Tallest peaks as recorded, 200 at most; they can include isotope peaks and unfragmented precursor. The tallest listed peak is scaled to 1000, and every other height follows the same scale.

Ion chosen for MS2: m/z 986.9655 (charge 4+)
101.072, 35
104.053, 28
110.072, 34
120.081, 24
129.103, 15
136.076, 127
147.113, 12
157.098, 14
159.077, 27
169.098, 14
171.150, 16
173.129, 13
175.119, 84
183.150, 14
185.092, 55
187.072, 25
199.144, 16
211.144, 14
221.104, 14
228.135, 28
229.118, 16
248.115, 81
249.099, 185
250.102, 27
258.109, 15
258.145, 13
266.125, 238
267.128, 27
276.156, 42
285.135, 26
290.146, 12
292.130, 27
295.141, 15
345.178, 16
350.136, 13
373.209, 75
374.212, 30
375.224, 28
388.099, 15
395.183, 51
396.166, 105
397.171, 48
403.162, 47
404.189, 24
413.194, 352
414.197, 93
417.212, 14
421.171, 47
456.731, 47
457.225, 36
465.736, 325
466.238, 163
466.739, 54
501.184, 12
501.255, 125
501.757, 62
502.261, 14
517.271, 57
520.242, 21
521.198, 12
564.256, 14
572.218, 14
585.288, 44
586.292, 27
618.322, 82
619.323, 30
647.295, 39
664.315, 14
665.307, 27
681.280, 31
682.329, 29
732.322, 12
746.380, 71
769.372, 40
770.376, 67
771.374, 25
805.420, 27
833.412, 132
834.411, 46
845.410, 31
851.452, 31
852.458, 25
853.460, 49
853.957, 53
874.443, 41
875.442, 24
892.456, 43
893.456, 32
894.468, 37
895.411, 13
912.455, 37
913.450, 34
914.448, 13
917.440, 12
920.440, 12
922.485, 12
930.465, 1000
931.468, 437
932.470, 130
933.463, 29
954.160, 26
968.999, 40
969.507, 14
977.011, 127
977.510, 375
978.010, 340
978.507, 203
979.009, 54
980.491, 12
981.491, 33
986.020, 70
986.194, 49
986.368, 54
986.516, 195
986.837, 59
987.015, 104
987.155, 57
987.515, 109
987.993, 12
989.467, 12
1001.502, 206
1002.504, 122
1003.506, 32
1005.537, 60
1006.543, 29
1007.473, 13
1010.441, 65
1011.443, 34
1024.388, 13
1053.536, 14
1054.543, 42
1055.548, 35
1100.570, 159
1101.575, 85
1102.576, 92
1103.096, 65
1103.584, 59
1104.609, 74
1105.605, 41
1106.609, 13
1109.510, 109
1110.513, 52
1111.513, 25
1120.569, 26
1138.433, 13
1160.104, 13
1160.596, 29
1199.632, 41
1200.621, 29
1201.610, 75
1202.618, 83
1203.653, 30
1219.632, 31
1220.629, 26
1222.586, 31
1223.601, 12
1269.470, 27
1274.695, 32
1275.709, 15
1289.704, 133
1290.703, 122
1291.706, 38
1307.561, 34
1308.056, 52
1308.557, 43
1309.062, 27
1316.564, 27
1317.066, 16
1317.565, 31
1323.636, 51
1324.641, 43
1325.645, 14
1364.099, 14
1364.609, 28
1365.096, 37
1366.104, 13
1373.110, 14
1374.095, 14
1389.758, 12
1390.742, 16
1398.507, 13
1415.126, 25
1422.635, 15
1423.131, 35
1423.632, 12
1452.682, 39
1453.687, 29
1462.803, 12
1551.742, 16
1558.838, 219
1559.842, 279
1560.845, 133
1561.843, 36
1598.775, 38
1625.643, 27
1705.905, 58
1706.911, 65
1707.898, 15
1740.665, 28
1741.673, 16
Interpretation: AYGNC[+57.0215]VTVC[+57.0215]NMENLDPLGIHTGESIVVAPSQTLNDR, probability 90%
Modified residues: carbamidomethylation on C5 and carbamidomethylation on C9
Precursor error: -4.4 ppm
Share of listed intensity explained: 35%
Bond coverage: 14 of 35
Protein: Multifunctional protein CAD (CAD, P27708)
Location: 608-643
Protein's organism: Homo sapiens
Residues whose order the peaks leave open: A1-G3, N4-M11, E12-L14, D15-I25
Peak labels: 175.119 = y1; 290.146 = y2; 404.189 = y3; 517.271 = y4; 618.322 = y5; 746.380 = y6; 833.412 = y7; 417.212 = y7 2+; 930.465 = y8; 465.736 = y8 2+; 1001.502 = y9; 501.255 = y9 2+; 1100.570 = y10; 1199.632 = y11; 1160.104 = y22 2+; 892.456 = y25 3+; 292.130 = b3; 456.731 = y8-H2O 2+; 457.225 = y8-NH3 2+; 1364.609 = b25-H2O 2+; 414.197 = int(PSQT); 101.072 = Imm-Q; 104.053 = Imm-M; 110.072 = Imm-H; 136.076 = Imm-Y; 466.238 = y8 2+ M+1; 466.739 = y8 2+ M+2; 501.757 = y9 2+ M+1; 502.261 = y9 2+ M+2; 619.323 = y5 M+1; 834.411 = y7 M+1; 931.468 = y8 M+1; 932.470 = y8 M+2; 1002.504 = y9 M+1; 1003.506 = y9 M+2; 1101.575 = y10 M+1; 1102.576 = y10 M+2; 1103.584 = y10 M+3; 1160.596 = y22 2+ M+1
Likely also present: QHFPATPLLDYALEVEK, charge 2, m/z 986.01; its peaks: 147.113 = y1; 266.125 = b2; 276.156 = y2; 375.224 = y3; 413.194 = b3; 682.329 = b6; 851.452 = y7; 1289.704 = y11; 1390.742 = y12; 1558.838 = y14; 1705.905 = y15

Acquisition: Species: Homo sapiens. Sample conditions: material: kidney tissue; method: LC-MS/MS, Q Exactive HF. Note that fragmentation was by HCD.